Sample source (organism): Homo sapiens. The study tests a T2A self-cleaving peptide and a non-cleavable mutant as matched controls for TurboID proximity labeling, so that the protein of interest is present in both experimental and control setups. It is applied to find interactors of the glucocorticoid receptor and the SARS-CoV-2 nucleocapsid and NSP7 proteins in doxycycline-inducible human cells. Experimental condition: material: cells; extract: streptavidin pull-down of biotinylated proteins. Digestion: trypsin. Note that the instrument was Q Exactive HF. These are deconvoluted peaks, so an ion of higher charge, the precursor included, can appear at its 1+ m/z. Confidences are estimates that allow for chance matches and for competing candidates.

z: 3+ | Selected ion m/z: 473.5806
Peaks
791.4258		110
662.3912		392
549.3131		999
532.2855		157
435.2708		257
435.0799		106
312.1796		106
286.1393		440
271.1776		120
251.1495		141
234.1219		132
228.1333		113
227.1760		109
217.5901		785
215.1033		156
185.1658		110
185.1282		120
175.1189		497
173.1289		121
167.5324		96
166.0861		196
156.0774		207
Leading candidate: VDALNDEINFLR (confidence 99%)
Elemental formula: C62H99N17O21
Monoisotopic mass: 1417.7201 Da
Share of listed intensity explained: 59%
Backbone bonds with an ion: 6 of 11
Protein match: Keratin, type II cytoskeletal 7 (KRT7, P08729)
Protein's organism: Homo sapiens
Stretches of unproven order: V1-D2, L4-E7, F10-L11
Identified fragments: y1 175.12 | internal AL 185.13 | b2 215.10 | internal LN 228.13 | y2-NH3 271.18 | b3 286.14 | y3 435.27 | y4-NH3 532.29 | y4 549.31 | y5 662.39